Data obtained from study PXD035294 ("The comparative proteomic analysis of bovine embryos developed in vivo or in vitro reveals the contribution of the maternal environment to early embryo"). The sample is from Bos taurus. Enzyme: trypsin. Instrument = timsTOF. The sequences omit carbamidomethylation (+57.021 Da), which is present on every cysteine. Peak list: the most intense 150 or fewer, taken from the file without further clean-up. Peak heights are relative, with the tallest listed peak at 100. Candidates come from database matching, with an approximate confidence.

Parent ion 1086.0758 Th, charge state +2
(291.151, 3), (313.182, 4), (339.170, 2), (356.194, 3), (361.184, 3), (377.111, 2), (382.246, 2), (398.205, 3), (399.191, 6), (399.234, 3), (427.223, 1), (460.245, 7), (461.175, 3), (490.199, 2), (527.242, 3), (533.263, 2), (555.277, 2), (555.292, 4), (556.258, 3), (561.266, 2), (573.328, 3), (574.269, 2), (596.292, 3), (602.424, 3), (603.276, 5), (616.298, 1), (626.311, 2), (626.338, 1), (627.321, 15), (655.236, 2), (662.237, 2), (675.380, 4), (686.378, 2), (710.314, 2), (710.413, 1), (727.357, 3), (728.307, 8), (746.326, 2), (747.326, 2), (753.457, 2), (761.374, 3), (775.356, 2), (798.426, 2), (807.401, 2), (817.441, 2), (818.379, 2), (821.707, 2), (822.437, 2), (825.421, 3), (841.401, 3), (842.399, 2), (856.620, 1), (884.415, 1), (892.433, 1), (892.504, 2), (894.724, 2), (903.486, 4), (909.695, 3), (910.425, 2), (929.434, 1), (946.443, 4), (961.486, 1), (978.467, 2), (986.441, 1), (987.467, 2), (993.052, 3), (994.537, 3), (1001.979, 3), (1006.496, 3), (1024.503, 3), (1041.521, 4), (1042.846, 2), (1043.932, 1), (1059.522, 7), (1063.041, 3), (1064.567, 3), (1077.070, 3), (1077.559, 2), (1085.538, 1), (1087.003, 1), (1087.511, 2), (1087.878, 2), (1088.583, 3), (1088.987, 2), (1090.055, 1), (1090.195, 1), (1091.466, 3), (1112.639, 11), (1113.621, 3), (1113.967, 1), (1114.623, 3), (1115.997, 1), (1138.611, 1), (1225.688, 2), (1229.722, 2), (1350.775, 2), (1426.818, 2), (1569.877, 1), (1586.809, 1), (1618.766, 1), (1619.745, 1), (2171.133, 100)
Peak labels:
361.184 → y3
460.245 → y4
573.328 → y5
1112.639 → y10
1225.688 → y11
1569.877 → y15
892.504 → y17^2
993.052 → y20^2
746.326 → b9
946.443 → b11
1059.522 → b12
798.426 → y7-NH3
728.307 → b9-H2O
841.401 → b10-H2O
1041.521 → b12-H2O
1077.070 → precursor-H2O^2
2171.133 → precursor
747.326 → b9 iso1
842.399 → b10-H2O iso1
Putative peptide: GEGSGTLGSLSLPLSELLVADR (0.90)
Modifications: none; Error: -5.1 ppm; Bonds covered: 9 of 21; Protein's organism: Bos taurus; Measured neutral mass: 2170.137 Da; Residues whose order the peaks leave open: G1-E2, G3-G5, T6-L7, G8-S9, L10-S11, P13-L17, A20-R22